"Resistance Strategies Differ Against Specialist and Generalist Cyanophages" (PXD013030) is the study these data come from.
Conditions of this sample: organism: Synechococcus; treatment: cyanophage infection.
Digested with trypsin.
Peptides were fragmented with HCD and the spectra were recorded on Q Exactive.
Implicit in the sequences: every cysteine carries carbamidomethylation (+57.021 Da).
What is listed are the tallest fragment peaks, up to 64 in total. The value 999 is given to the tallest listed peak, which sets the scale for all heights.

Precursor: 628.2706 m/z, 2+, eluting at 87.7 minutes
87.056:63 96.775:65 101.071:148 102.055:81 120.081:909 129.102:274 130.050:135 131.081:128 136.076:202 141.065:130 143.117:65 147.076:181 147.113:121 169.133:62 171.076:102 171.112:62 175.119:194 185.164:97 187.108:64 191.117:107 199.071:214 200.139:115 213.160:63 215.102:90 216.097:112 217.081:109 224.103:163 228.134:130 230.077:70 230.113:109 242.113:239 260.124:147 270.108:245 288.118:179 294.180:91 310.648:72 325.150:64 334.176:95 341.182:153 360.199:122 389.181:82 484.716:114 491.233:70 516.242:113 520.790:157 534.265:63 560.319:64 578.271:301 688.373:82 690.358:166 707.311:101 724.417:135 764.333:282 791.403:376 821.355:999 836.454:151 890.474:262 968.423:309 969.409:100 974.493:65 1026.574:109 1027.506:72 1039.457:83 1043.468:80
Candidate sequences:
#1 ESAFGGESMANR 0.99
Mods: none
Chemical formula: C50H78N16O20S
Calculated mass: 1254.5299 Da
Error: -2.6 ppm
Matched intensity: 45%
Backbone bonds with an ion: 9 of 11
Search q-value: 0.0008
Measured neutral mass: 1254.527 Da
Specificity: one end was not made by the enzyme
Identified fragments:
87.056 63 immonium N
96.775 65 unassigned
101.071 148 unassigned
102.055 81 a1+
120.081 909 immonium F
129.102 274 unassigned
130.050 135 unassigned
131.081 128 unassigned
136.076 202 unassigned
141.065 130 unassigned
143.117 65 unassigned
147.076 181 unassigned
147.113 121 unassigned
169.133 62 unassigned
171.076 102 unassigned
171.112 62 unassigned
175.119 194 y1+
185.164 97 unassigned
187.108 64 unassigned
191.117 107 unassigned
199.071 214 b2-H2O+
200.139 115 unassigned
213.160 63 unassigned
215.102 90 unassigned
216.097 112 unassigned
217.081 109 b2+
224.103 163 unassigned
228.134 130 unassigned
230.077 70 unassigned
230.113 109 unassigned
242.113 239 unassigned
260.124 147 a3+
270.108 245 b3-H2O+
288.118 179 b3+
294.180 91 unassigned
310.648 72 unassigned
325.150 64 unassigned
334.176 95 unassigned
341.182 153 unassigned
360.199 122 y3+
389.181 82 unassigned
484.716 114 y9++
491.233 70 y4+
516.242 113 unassigned
520.790 157 unassigned
534.265 63 unassigned
560.319 64 unassigned
578.271 301 y5+
688.373 82 unassigned
690.358 166 unassigned
707.311 101 y6+
724.417 135 unassigned
764.333 282 y7+
791.403 376 unassigned
821.355 999 y8+
836.454 151 unassigned
890.474 262 unassigned
968.423 309 y9+
969.409 100 unassigned
974.493 65 unassigned
1026.574 109 unassigned
1027.506 72 unassigned
1039.457 83 y10+
1043.468 80 unassigned